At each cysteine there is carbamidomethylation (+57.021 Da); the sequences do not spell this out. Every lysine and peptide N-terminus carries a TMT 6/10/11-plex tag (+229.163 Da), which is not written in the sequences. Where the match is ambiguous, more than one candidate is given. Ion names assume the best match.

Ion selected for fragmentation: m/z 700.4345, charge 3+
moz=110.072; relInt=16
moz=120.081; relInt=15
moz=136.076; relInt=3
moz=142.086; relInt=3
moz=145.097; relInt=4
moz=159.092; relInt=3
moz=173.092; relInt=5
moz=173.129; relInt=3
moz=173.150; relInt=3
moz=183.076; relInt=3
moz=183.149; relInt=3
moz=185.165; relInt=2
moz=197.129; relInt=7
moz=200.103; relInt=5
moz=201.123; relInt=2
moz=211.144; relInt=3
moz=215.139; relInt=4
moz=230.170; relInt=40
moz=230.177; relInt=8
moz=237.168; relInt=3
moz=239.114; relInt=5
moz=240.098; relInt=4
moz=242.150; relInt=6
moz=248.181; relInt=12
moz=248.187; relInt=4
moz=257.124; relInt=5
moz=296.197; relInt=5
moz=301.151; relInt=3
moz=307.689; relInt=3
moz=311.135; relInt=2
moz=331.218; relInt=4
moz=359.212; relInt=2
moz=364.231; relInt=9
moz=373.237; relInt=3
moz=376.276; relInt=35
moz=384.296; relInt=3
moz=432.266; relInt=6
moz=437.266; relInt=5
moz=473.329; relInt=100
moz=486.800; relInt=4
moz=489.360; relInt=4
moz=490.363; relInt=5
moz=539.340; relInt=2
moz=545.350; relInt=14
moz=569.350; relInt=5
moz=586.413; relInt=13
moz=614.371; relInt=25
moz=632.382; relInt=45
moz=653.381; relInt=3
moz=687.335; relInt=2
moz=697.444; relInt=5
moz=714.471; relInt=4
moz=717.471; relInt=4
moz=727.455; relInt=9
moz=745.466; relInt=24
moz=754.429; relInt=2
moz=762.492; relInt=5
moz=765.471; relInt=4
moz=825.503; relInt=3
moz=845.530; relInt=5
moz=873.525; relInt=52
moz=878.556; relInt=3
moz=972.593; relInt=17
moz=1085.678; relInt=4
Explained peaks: {"376.276": "y1", "473.329": "y2", "237.168": "y2²⁺", "586.413": "y3", "714.471": "y4", "331.218": "b1", "432.266": "b2", "545.350": "b3", "632.382": "b4", "745.466": "b5", "873.525": "b6", "972.593": "b7", "1085.678": "b8", "697.444": "y4-NH3", "825.503": "y5-NH3", "614.371": "b4-H2O", "727.455": "b5-H2O", "717.471": "a5", "845.530": "a6", "145.097": "internal TA-CO", "173.092": "internal TA", "173.129": "internal LS-CO", "183.149": "internal LP-CO", "197.129": "internal TL-H2O", "200.103": "internal AQ", "201.123": "internal LS", "211.144": "internal LP", "215.139": "internal TL", "242.150": "internal IQ", "257.124": "internal QQ", "301.151": "internal TAQ", "230.170": "whole tag"}
Match: TTLSIQVLTAQQLPK [99%]
Theoretical neutral mass: 2098.2767 Da
Matched intensity: 75%
Taxon: Homo sapiens

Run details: Taxonomy: Homo sapiens. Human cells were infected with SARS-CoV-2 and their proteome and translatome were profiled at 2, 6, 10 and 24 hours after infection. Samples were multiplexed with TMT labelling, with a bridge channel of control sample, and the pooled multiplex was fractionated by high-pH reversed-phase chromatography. Experimental condition: run type: fraction series; material: cells; fraction: 8. enzyme=trypsin. Mass spectrometer: Q Exactive HF. Fragmentation method: HCD.